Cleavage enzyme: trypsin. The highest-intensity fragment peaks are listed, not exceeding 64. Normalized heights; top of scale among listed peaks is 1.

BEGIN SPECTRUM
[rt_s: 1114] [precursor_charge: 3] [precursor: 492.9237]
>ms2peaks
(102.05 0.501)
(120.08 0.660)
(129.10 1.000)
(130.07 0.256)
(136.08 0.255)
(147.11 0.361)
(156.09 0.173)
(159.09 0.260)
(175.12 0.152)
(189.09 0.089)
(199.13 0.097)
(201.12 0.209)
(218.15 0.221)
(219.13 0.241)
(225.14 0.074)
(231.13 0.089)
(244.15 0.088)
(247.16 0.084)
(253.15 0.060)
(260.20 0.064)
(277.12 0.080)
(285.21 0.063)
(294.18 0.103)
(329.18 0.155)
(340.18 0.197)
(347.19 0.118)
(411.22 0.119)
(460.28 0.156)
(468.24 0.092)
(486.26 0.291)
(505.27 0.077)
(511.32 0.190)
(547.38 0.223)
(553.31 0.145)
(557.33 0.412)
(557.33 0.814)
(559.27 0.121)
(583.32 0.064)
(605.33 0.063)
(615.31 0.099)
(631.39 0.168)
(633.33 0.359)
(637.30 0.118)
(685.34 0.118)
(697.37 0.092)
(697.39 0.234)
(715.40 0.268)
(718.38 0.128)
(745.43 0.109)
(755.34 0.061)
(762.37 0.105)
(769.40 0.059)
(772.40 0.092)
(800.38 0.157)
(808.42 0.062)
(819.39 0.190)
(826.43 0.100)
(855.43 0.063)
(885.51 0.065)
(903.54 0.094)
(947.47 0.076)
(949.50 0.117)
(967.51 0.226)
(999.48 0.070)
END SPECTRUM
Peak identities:
| m/z | ion |
|---|---|
| 102.05 | immonium E |
| 120.08 | immonium F |
| 201.12 | y_2-NH3 |
| 218.15 | y_2 |
| 329.18 | y_3-H2O |
| 340.18 | b_3-NH3 |
| 347.19 | y_3 |
| 411.22 | internal PLEA |
| 460.28 | y_4 |
| 468.24 | b_4-H2O |
| 486.26 | b_4 |
| 557.33 | y_5 |
| 605.33 | a_5 |
| 615.31 | b_5-H2O |
| 633.33 | b_5 |
| 697.39 | y_7-H2O |
| 715.40 | y_7 |
| 762.37 | b_6 |
| 819.39 | b_7 |
| 826.43 | y_8-H2O |
| 999.48 | b_9-H2O |
Shortlist:
1. KEVEFEGTPLEAK, secure, 99%
Monoisotopic mass: 1475.7508 Da
Mass error: -1.0 ppm
Share of listed intensity explained: 43%
Cleavages seen: 8 of 12
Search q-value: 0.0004
Residues the ladder does not order: K1-E4, A12-K13